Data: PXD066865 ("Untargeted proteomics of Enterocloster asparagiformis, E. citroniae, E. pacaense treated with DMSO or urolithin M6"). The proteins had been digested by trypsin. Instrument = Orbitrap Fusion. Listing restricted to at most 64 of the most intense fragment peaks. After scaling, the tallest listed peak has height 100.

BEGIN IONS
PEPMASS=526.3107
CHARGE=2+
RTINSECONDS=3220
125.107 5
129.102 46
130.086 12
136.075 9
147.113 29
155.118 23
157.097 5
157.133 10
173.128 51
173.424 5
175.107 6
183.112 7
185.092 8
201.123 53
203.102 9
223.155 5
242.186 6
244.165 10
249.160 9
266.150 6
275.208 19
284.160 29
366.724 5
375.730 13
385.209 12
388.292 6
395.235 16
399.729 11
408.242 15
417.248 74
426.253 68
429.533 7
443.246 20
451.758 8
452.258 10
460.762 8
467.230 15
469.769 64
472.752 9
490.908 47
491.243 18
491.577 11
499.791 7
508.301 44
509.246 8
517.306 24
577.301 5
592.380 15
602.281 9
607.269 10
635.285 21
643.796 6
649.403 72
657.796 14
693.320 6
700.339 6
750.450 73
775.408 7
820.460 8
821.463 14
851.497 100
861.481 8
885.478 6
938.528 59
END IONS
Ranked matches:
- LSTTGGFLKK (confidence 99%)
Formula: C48H82N12O14; Calculated monoisotopic mass: 1050.6073 Da; Matched intensity: 66%; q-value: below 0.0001; Residues whose order the peaks leave open: G6-F7
Fragment matches: y1-H2O (129.102); y1-NH3 (130.086); y1 (147.113); a2 (173.128); int(TT-CO) (175.107); b2-H2O (183.112); int(TT-H2O) (185.092); b2 (201.123); int(TT) (203.102); int(LK) (242.186); y2 (275.208); b3-H2O (284.160); y7-H2O²⁺ (366.724); y7²⁺ (375.730); b4-H2O (385.209); y3 (388.292); y8-H2O²⁺ (417.248); y8²⁺ (426.253); y9-H2O²⁺ (460.762); y9²⁺ (469.769); prec-H2O²⁺ (517.306); y5 (592.380); y6 (649.403); y7 (750.450); y8 (851.497); y9 (938.528)